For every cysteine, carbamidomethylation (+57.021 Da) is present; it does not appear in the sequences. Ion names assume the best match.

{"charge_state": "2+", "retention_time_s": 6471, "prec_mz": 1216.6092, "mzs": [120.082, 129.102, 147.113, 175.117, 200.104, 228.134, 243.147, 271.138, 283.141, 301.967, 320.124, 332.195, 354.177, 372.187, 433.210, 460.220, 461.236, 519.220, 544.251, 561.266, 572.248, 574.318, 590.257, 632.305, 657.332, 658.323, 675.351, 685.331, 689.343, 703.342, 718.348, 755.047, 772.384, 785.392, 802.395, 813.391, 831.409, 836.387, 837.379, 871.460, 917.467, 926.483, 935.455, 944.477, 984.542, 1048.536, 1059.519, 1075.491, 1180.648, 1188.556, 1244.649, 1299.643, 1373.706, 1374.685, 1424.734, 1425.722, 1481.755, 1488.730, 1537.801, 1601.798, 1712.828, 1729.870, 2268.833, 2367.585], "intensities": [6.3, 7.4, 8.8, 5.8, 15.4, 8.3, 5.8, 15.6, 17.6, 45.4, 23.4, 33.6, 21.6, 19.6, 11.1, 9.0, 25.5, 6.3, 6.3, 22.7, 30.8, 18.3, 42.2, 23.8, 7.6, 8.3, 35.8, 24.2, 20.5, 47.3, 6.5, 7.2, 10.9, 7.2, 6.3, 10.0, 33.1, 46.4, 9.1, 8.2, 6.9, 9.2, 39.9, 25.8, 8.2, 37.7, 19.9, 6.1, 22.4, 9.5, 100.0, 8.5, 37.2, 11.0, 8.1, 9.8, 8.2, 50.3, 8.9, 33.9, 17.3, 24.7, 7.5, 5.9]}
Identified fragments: y1 +K (147.113); y3 +GQ (332.195); y4 +E (461.236); y5 +L (574.318); y6 +D (689.343); y7 +M(+15.99) (836.387); y8 +V (935.455); y9 +L (1048.536); y11 +PV (1244.649); y12 +E (1373.706); y13 +D (1488.730); y14 +L (1601.798); y15 +Q (1729.870); b3 +AAG (200.104); b4 +A (271.138); b5 +T (372.187); b6 +W(+31.99) (590.257); b7 +I (703.342); b8 +Q (831.409); b9 +L (944.477); b10 +D (1059.519); b11 +E (1188.556); y1-18 (129.102); y7-64 (772.384); y9-64 (984.542); y13-64 (1424.734); y15-17 (1712.828); b5-18 (354.177); b6-18 (572.248); b7-18 (685.331); b8-18 (813.391); b9-18 (926.483); a4 (243.147); a7 (675.351); internal-TW(+31.99) (320.124); internal-TW(+31.99)I (433.210); internal-W(+31.99)IQ (460.220); internal-TW(+31.99)IQ (561.266)
Top hit: AAGATW(+31.99)IQLDEPVLVM(+15.99)DLEGQK (0.90)
Formula: C106H170N26O37S
Precursor mass error: +4.0 ppm
Share of listed intensity explained: 78%
Neutral mass: 2431.204 Da

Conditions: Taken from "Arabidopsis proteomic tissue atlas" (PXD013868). The sample derives from Arabidopsis thaliana. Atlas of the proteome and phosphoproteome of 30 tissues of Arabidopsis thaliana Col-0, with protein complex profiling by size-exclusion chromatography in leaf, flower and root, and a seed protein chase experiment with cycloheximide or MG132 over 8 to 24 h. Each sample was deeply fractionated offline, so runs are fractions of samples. Conditions of this sample: strain: Columbia-0; genotype: wild type. The peptides come from proteins digested with trypsin. Spectra were recorded on Q Exactive HF using HCD fragmentation.